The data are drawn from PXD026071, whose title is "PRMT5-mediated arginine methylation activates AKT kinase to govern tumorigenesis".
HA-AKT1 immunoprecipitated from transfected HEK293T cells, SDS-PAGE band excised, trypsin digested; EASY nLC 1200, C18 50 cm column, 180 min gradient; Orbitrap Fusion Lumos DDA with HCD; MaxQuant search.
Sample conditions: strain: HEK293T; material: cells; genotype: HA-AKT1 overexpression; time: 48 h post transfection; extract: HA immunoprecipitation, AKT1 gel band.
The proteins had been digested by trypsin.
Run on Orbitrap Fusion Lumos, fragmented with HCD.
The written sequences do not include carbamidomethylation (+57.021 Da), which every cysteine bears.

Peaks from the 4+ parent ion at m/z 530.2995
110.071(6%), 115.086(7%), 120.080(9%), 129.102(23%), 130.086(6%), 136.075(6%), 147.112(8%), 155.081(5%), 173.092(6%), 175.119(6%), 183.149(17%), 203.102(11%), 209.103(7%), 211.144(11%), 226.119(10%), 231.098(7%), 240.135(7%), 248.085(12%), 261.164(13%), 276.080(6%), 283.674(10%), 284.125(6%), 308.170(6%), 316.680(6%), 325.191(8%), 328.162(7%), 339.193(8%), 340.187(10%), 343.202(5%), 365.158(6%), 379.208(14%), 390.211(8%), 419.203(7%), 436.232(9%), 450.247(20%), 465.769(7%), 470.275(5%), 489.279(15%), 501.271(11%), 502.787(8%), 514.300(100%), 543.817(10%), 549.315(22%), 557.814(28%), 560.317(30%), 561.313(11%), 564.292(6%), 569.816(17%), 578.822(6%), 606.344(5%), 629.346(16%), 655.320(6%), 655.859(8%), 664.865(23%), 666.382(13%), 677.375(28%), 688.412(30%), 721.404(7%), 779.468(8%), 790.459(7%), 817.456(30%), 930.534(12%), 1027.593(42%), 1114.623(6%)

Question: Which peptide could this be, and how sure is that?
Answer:
1) IQHAVQLATEPLEKAVQSR: almost certain

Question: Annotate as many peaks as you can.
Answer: 175.12 [y1], 390.21 [y3], 489.28 [y4], 560.32 [y5], 688.41 [y6], 817.46 [y7], 930.53 [y8], 465.77 [y8++], 1027.59 [y9], 514.30 [y9++], 343.20 [y9+++], 578.82 [y10++], 629.35 [y11++], 664.87 [y12++], 721.40 [y13++], 379.21 [b3], 450.25 [b4], 549.32 [b5], 677.38 [b6], 339.19 [b6++], 790.46 [b7], 569.82 [y10-H2O++], 655.86 [y12-H2O++], 155.08 [int. AT-H2O], 173.09 [int. AT], 183.15 [int. PL-CO], 203.10 [int. TE-CO], 209.10 [int. HA], 211.14 [int. PL], 231.10 [int. TE], 308.17 [int. HAV], 340.19 [int. EPL], 436.23 [int. QHAV], 110.07 [immonium H]

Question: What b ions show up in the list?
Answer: b3, b4, b5, b6 and b7.

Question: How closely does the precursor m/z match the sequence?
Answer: Calc. m/z 530.2971, error +4.5 ppm.

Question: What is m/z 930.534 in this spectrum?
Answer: The ion observed at m/z 930.534 is y8. It represents the last 8 residues (LEKAVQSR), charge 1+.